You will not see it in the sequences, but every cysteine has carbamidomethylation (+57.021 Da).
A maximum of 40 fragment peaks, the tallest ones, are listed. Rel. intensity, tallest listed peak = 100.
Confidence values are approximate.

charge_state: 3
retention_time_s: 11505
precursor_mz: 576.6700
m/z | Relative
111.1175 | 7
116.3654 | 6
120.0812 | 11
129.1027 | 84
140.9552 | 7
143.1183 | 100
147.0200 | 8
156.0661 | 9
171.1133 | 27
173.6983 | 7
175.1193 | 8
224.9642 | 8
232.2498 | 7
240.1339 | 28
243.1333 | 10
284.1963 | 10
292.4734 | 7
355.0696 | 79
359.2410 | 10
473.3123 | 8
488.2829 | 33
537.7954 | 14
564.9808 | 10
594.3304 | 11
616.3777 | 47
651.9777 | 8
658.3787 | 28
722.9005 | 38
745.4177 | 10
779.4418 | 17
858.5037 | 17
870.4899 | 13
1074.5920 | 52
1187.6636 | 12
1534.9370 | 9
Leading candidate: GILEKISEIEKEIAR (near certain)
Modifications: none
Elemental formula: C76H134N20O25
Precursor mass error: +3.0 ppm
Intensity explained: 60%
Cleavages seen: 11 of 14
Measured neutral mass: 1726.988 Da
Order taken from the database: G1-I2, S7-E8, I13-A14
Peak annotations:
143.1183 → a(2)
171.1133 → b(2)
175.1193 → y(1)
243.1333 → int. LE
284.1963 → b(3)
359.2410 → y(3)
488.2829 → y(4)
537.7954 → y(9) 2+
594.3304 → y(10) 2+
616.3777 → y(5)
658.3787 → y(11) 2+
722.9005 → y(12) 2+
745.4177 → y(6)
779.4418 → y(13) 2+
858.5037 → y(7)
870.4899 → b(8)
1074.5920 → y(9)
1187.6636 → y(10)

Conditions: Material from Homo sapiens was analysed. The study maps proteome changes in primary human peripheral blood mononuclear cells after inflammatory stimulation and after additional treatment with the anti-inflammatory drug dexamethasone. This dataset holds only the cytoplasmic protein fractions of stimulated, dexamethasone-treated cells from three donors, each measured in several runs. Sample conditions: material: peripheral blood mononuclear cells; treatment: inflammatory stimulation plus dexamethasone; extract: cytoplasmic proteins. The proteins underwent trypsin digestion. Fragmented using HCD.